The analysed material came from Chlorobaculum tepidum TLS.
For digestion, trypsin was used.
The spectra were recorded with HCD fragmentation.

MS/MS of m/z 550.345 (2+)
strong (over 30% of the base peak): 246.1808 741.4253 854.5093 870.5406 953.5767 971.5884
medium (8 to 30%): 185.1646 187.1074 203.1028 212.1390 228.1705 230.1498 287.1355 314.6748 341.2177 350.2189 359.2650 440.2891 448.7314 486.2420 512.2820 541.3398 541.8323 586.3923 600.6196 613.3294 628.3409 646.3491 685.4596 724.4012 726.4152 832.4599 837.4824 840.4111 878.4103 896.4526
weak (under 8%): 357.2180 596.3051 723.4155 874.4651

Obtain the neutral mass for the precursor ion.
By the relation M = (m/z − 1.00728) × 2, M is 1098.675 Da.

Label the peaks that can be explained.
246.1808 y2, 359.2650 y3, 586.3923 y5, 685.4596 y6, 870.5406 y8, 971.5884 y9, 230.1498 b2, 628.3409 b6, 314.6748 b6++, 741.4253 b7, 854.5093 b8, 953.5767 b9, 228.1705 y2-H2O, 212.1390 b2-H2O, 723.4155 b7-H2O, 724.4012 b7-NH3, 837.4824 b8-NH3, 541.3398 precursor-H2O++, 541.8323 precursor-NH3++, 287.1355 internal TGQ, 341.2177 internal NLI, 440.2891 internal VNLI

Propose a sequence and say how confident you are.
KTGQVNLIVK, secure

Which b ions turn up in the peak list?
b2, b6, b7, b8 and b9.

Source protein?
Cytochrome c (pscC, O07091), residues 171 to 180.

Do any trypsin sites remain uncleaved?
Yes: after K1 (1 in all).